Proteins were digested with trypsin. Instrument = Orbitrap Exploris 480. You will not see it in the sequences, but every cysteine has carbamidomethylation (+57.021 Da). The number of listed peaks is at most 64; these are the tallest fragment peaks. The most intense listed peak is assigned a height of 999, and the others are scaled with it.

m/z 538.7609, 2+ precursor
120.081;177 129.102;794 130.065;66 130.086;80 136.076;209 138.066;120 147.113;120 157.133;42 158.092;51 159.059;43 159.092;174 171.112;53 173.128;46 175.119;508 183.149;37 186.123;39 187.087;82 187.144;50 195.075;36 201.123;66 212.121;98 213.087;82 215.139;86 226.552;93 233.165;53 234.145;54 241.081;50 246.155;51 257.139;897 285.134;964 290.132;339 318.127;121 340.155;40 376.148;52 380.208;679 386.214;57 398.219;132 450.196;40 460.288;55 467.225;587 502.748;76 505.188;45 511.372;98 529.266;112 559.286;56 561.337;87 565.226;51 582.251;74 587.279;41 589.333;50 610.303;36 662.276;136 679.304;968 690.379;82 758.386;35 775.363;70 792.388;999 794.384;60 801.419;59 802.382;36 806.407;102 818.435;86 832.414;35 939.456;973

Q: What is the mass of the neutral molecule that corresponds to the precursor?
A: 1075.507 Da, obtained as 2 × (m/z − 1.00728).

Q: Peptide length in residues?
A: The peptide has 8 residues.

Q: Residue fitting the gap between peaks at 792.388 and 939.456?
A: The step is 147.068; phenylalanine (F) has residue mass 147.068 and matches it.

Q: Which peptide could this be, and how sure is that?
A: HFLPDYER
Estimated probability: 99%

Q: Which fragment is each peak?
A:
immonium F 120.081
immonium Y 136.076
y1-NH3 158.092
y1 175.119
int PD 213.087
a2 257.139
b2 285.134
y5^2 340.155
int PDY 376.148
b3-H2O 380.208
b3 398.219
y3-NH3 450.196
y3 467.225
int PDYE 505.188
y4-NH3 565.226
y4 582.251
b5 610.303
y5-NH3 662.276
y5 679.304
y6-NH3 775.363
y6 792.388
y7 939.456

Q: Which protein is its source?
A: Corrinoid adenosyltransferase (Ferpe_0369, H9UAG6), residues 46 to 53.

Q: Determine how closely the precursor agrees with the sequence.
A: Theory gives m/z 538.7616; the error is then -1.3 ppm.

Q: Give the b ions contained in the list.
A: b2, b3 and b5.